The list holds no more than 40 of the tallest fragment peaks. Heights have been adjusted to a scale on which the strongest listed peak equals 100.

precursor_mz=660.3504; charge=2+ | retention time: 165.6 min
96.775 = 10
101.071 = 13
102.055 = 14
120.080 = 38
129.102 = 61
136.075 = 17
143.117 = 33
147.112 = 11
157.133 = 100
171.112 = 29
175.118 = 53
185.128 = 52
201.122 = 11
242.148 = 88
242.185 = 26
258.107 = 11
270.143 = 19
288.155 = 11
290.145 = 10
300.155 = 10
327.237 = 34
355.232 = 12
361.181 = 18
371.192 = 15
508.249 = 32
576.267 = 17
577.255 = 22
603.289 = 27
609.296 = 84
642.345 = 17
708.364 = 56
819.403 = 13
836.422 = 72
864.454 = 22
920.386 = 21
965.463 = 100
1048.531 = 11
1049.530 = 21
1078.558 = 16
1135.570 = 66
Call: ALGLEQVTFADR
Reliability: 99%
Modifications: none | Molecular formula: C58H94N16O19 | Monoisotopic mass: 1318.6881 Da | Bonds covered: 10 of 11
Fragment matches: 101.07 imm. Q, 102.06 imm. E, 120.08 imm. F, 143.12 int(LG-CO), 157.13 a2, 171.11 int(LG), 175.12 y1, 185.13 b2, 201.12 int(VT), 242.15 b3, 258.11 int(EQ), 290.15 y2, 300.16 int(GLE), 327.24 a4, 355.23 b4, 361.18 y3, 371.19 int(LEQ), 508.25 y4, 609.30 y5, 708.36 y6, 819.40 y7-NH3, 836.42 y7, 965.46 y8, 1135.57 y10

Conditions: Proteins were cut into peptides with trypsin. The instrument was Q Exactive, and the fragmentation method was HCD.